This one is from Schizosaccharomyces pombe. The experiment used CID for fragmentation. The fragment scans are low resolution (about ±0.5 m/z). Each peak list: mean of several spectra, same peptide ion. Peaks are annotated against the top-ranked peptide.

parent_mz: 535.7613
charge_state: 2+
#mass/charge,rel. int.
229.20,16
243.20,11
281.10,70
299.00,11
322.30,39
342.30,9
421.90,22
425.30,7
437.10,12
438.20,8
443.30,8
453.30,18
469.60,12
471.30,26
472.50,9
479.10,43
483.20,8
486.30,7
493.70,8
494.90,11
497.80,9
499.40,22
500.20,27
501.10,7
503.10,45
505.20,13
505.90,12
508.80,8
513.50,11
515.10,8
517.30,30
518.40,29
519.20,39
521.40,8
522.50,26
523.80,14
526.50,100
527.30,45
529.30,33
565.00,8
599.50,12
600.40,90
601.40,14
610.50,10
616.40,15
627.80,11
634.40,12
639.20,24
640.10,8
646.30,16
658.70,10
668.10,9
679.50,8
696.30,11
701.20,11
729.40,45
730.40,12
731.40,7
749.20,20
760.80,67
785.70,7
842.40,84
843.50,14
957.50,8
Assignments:
- 322.30: y(2)
- 600.40: y(4)
- 729.40: y(5)
- 842.40: y(6)
- 421.90: y(6)++
- 957.50: y(7)
- 229.20: b(2)
- 342.30: b(3)
- 471.30: b(4)
- 634.40: b(5)
- 453.30: b(4)-H2O
- 616.40: b(5)-H2O
- 443.30: a(4)
- 526.50: precursor-H2O++
- 601.40: y(4) M+1
- 730.40: y(5) M+1
- 843.50: y(6) M+1
Proposed peptide: LDLEYDFR
Confidence: secure
Molecular formula: C49H71N11O16 | Intensity explained: 39% | Cleavages seen: 6 of 7 | Order not shown by the fragments: F7-R8